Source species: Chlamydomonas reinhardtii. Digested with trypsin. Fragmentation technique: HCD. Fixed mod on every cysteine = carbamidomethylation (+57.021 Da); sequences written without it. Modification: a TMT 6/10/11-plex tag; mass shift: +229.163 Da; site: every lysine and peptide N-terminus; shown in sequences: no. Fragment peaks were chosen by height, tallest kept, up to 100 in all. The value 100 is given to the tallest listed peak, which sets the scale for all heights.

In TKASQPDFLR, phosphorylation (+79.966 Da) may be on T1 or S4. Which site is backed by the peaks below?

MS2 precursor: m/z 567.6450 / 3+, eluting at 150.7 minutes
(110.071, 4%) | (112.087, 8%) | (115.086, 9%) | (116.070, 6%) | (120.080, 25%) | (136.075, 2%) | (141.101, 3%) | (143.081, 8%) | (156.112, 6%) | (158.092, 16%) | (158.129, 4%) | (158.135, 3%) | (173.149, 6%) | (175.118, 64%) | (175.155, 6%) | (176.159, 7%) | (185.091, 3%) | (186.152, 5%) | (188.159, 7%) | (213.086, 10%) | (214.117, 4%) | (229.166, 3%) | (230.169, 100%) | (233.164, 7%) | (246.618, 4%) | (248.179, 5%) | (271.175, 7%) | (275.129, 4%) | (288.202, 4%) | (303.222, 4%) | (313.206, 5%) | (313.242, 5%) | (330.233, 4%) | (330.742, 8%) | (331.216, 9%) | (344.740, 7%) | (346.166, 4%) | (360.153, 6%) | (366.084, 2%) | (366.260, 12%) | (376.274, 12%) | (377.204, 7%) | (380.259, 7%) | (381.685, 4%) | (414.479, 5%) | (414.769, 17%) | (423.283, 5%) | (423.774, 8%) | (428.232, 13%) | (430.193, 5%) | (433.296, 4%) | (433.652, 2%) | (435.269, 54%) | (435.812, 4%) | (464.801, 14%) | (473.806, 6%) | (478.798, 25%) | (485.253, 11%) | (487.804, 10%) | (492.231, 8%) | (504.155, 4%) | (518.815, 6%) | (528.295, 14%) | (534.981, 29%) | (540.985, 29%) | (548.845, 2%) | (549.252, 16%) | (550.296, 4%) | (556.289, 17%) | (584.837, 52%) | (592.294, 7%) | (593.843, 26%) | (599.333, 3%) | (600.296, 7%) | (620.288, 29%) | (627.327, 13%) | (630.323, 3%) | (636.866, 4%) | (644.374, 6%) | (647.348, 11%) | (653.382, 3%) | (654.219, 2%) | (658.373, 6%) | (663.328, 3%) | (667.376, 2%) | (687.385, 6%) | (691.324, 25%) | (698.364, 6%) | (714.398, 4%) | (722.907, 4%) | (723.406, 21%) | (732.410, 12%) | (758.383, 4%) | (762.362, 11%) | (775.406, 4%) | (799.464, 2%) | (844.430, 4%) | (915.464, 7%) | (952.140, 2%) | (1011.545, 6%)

The modified site is S4, giving TKAS[+79.9663]QPDFLR. S4 accounts for b1 at 331.216, b2(2+) at 344.740 and b3(2+) at 380.259, which T1 cannot do.

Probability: 99%
Peak assignments:
112.087,immonium R-NH3
120.080,immonium F
158.092,y1-NH3
175.118,y1
230.169,tag ion
271.175,y2-NH3
288.202,y2
303.222,a1
331.216,b1
344.740,b2(2+)
360.153,int PDF
380.259,b3(2+)
414.769,b4-H3PO4(2+)
435.269,y3
478.798,b5-H3PO4(2+)
534.981,p-H3PO4(3+)
550.296,y4
584.837,b7-H3PO4(2+)
630.323,y5-NH3
636.866,y9-H3PO4(2+)
647.348,y5
658.373,b8-H3PO4(2+)
758.383,y6-NH3
775.406,y6
844.430,y7-H3PO4
915.464,y8-H3PO4